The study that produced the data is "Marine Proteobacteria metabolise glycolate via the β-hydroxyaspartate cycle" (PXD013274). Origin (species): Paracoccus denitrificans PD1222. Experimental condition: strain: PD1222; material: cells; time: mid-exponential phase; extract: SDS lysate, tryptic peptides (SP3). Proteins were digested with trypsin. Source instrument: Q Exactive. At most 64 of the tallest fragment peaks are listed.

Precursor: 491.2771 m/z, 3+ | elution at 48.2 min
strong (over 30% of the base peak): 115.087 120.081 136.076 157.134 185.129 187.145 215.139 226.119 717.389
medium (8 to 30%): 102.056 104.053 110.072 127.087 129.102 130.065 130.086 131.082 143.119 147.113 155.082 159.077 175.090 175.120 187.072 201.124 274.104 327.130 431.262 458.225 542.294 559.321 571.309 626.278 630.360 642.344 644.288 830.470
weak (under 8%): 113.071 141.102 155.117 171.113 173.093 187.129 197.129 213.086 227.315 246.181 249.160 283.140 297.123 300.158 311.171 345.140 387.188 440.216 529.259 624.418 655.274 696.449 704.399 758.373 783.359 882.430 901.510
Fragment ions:
ion	m/z
y1 +K	147.113
y2 +V	246.181
y5 +GGA	431.262
y6 +Q	559.321
y7 +A	630.360
y8 +S	717.389
y9 +L	830.470
y10 +A	901.510
b2 +LA	185.129
b5 +SGE	458.225
b6 +I	571.309
b7 +A	642.344
y1-H2O	129.102
y1-NH3	130.086
y6-NH3	542.294
b4-H2O	311.171
b5-H2O	440.216
a2	157.134
internal SGE	274.104
internal GEI	300.158
internal ASGE	345.140
internal SGEI	387.188
immonium E	102.056
First choice: LASGEIALSAQGGAVK (confidence 99%)
Modified residues: none | Precursor mass error: +3.6 ppm | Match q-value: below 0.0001 | Observed mass: 1470.809 Da | Order not shown by the fragments: L1-A2, S3-E5, G12-A14